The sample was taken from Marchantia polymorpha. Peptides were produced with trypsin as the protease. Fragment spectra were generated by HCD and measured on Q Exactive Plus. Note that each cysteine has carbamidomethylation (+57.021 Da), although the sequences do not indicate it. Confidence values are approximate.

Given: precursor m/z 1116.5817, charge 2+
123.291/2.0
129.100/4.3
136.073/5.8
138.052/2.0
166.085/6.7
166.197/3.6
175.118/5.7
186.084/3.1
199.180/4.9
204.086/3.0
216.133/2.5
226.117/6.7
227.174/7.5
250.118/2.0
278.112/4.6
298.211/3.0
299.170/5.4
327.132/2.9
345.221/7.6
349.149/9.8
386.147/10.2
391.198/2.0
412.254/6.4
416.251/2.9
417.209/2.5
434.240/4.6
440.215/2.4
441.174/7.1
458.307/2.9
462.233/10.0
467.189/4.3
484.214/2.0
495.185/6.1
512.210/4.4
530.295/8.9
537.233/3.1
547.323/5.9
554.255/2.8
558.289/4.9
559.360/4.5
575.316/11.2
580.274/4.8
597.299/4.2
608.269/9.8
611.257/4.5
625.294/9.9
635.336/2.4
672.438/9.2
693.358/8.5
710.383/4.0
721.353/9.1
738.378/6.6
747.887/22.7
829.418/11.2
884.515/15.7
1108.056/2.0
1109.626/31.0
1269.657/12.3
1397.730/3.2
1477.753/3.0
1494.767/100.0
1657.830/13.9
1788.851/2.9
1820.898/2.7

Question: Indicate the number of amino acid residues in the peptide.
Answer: 19 residues long.

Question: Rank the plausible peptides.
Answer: ILANYYPQCPQPDLTLGLR [99%]

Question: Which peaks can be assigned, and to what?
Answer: Imm-Y 136.073; y1 175.118; a2 199.180; int PQ 226.117; b2 227.174; int NY-28 250.118; int NY 278.112; b3 298.211; int LAN 299.170; int YY 327.132; y3 345.221; int ANY 349.149; int PQC 386.147; b4 412.254; int NYY 441.174; y4 458.307; int LANY 462.233; int ANYY 512.210; a5 547.323; b5-17 558.289; b5 575.316; int PQCPQ 611.257; y11^2 635.336; y6 672.438; a6 710.383; b6-17 721.353; b6 738.378; y13^2 747.887; y14^2 829.418; y8 884.515; prec-17^2 1108.056; y10 1109.626; y11 1269.657; y13-17 1477.753; y13 1494.767; y14 1657.830; y15 1820.898

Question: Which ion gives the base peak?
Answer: m/z 1494.767 is identified as y13, representing the last 13 residues (PQCPQPDLTLGLR), charge 1+.